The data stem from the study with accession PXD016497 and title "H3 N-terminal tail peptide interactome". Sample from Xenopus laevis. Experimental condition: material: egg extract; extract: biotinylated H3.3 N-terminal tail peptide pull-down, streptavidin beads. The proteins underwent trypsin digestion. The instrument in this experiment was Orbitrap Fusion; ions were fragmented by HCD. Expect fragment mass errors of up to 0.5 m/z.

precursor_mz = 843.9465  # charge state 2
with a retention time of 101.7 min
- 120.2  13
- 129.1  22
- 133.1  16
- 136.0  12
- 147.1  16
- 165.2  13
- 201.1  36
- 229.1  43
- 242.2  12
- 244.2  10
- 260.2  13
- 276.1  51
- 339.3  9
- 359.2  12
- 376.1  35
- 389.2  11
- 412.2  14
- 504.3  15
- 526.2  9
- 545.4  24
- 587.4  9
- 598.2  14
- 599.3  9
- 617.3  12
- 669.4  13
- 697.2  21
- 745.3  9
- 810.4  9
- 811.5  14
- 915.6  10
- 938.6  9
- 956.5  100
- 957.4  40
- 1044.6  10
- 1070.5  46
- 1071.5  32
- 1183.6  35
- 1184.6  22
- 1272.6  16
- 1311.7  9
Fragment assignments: 147.1 y1, 260.2 y2, 359.2 y3, 545.4 y4, 745.3 y6, 956.5 y8, 1070.5 y9, 1183.6 y10, 1311.7 y11, 229.1 b2, 376.1 b3, 504.3 b4, 617.3 b5, 129.1 y1-H2O, 242.2 y2-H2O, 810.4 b7-H2O, 201.1 a2, 120.2 Imm-F, 957.4 y8 isotope, 1071.5 y9 isotope, 1184.6 y10 isotope
Best match: DLFQLNPNAEWVIK 0.99
Precursor error: +0.4 ppm
Matched intensity: 67%
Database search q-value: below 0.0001
Precursor neutral mass: 1685.878 Da
Order taken from the database: D1-L2, P7-N8, A9-E10